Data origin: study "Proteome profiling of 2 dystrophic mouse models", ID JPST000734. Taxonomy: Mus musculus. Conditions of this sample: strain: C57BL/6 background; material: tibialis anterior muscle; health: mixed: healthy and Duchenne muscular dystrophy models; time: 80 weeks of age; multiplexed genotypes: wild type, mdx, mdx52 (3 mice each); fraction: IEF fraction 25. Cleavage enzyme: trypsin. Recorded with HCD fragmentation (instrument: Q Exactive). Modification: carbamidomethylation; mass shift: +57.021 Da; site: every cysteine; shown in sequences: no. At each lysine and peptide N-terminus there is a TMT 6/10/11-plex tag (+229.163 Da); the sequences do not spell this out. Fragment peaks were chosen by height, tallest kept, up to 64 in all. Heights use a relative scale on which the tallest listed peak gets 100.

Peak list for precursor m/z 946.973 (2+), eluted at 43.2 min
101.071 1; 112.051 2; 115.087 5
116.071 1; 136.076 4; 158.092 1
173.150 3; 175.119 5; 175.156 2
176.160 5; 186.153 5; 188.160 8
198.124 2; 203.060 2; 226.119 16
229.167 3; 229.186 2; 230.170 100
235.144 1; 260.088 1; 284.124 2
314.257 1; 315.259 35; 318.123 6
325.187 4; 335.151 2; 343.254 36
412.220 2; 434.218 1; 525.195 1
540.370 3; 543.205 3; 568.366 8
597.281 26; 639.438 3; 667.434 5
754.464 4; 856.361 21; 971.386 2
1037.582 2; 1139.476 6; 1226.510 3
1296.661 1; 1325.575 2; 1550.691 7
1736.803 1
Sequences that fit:
1. LPQVSPADSGDYVCR	0.99
Modifications: only the fixed ones
Monoisotopic mass: 1891.9301 Da
Matched intensity: 88%
Bonds covered: 10 of 14
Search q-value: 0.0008
Protein: Basement membrane-specific heparan sulfate proteoglycan core protein (Hspg2, E9PZ16)
Position in protein: 2103-2117
Measured neutral mass: 1891.931 Da
Order taken from the database: P2-Q3, P6-A7, S9-D11
Annotation:
175.119 y1
335.151 y2
434.218 y3
597.281 y4
856.361 y7
971.386 y8
1139.476 y10
1226.510 y11
1325.575 y12
1550.691 y14
343.254 b1
568.366 b3
667.434 b4
754.464 b5
1037.582 b8
1296.661 b11
158.092 y1-NH3
318.123 y2-NH3
315.259 a1
540.370 a3
639.438 a4
198.124 int. PQ-CO
226.119 int. PQ
260.088 int. DSG
284.124 int. PAD
325.187 int. PQV
412.220 int. PQVS
543.205 int. PADSGD
101.071 immonium Q
136.076 immonium Y
230.170 tag ion